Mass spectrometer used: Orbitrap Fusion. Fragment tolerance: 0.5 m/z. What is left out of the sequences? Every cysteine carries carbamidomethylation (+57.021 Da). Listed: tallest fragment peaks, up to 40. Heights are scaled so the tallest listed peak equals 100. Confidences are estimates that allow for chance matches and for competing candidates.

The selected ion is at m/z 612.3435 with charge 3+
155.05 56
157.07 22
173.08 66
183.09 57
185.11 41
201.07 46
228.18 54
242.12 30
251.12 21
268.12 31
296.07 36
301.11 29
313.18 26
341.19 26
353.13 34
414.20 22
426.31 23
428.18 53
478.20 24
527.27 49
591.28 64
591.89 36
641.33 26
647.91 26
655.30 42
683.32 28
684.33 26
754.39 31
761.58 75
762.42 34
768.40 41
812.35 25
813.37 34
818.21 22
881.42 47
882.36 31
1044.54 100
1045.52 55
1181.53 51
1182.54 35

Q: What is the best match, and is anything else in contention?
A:
* EAIGAVIHYLLQVGSEK[+8.0142] (near certain)

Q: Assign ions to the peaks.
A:
1044.54	y_9
761.58	y_14++
173.08	a_2
591.28	y_10++ or b_11++
155.05	y_1
1045.52	y_9 isotope
428.18	y_4
1181.53	y_10
527.27	y_5
881.42	y_8
201.07	b_2
655.30	y_6
768.40	y_7
296.07	b_3-H2O
1182.54	y_10 isotope
353.13	b_4-H2O or y_3-H2O
882.36	y_8 isotope
647.91	y_11++
478.20	b_9++
426.31	y_11-H2O+++
414.20	a_5
818.21	y_15++

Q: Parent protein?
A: Neurochondrin (NCDN, Q9UBB6), residues 370 to 386.

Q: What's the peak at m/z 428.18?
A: m/z 428.18 is due to y_4, that is, the last 4 residues (GSEK), charge 1+.

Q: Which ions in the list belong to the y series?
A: y1, y4, y5, y6, y7, y8, y9, y10, y11, y14 and y15.